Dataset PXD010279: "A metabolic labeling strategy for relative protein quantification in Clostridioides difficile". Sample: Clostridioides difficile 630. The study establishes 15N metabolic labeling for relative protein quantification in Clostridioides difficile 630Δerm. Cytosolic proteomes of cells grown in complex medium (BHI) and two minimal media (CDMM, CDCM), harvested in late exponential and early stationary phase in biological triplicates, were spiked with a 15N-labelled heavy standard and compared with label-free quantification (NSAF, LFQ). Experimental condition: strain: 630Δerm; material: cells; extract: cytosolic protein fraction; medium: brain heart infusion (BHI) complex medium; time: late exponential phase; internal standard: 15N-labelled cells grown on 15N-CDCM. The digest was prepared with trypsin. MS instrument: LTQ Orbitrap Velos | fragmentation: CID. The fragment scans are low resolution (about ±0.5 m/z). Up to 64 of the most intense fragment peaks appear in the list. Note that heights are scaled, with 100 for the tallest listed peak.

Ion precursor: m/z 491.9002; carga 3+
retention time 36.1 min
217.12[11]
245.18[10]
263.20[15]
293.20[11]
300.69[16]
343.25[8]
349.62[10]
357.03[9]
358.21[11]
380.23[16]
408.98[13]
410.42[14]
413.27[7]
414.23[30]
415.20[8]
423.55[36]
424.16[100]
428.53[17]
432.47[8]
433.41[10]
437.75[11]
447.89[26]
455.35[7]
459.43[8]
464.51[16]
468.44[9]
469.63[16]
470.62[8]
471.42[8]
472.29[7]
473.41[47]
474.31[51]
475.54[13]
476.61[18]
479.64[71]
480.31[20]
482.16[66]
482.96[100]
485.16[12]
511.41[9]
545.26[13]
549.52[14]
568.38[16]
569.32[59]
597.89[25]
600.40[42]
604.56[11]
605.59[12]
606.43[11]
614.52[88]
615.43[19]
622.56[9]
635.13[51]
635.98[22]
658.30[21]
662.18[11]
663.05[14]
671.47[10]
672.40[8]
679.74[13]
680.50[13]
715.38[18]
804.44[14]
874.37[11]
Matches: {"M(+15.99)NPGELTDPEINK": 0.85, "anything else": 0.15}
Mods: oxidation on M1
Precursor error: -2.0 ppm
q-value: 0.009
Neutral mass: 1472.679 Da
Peak labels:
600.40  y5
715.38  y6
358.21  y6^2+
408.98  y7^2+
545.26  b5
658.30  b6
380.23  b7^2+
874.37  b8
437.75  b8^2+